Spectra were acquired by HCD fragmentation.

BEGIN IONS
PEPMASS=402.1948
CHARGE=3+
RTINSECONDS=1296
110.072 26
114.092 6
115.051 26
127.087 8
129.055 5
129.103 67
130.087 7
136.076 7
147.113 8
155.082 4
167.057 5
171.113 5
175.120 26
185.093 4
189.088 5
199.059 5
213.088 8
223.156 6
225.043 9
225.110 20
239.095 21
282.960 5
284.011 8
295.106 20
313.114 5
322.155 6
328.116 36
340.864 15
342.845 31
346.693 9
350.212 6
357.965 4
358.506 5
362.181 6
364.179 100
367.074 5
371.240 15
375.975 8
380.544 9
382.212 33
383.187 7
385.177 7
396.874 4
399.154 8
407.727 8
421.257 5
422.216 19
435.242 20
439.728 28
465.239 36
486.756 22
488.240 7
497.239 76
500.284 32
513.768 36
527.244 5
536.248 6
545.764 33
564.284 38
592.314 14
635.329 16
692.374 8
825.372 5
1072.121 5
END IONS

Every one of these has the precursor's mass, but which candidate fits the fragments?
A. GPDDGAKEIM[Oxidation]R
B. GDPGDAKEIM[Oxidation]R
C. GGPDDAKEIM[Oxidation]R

C - GGPDDAKEIM[Oxidation]R.

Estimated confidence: confident, 99%
Labelled peaks:
- 115.051: b2
- 175.120: y1
- 322.155: y2
- 328.116: int. PDD
- 346.693: y5^2
- 350.212: y6-64^2
- 364.179: y9^3
- 371.240: y3-64
- 382.212: y6^2
- 383.187: y10^3
- 399.154: int. PDDA
- 407.727: y7-64^2
- 435.242: y3
- 439.728: y7^2
- 465.239: y8-64^2
- 488.240: y8-18^2
- 497.239: y8^2
- 500.284: y4-64
- 513.768: y9-64^2
- 545.764: y9^2
- 564.284: y4
- 692.374: y5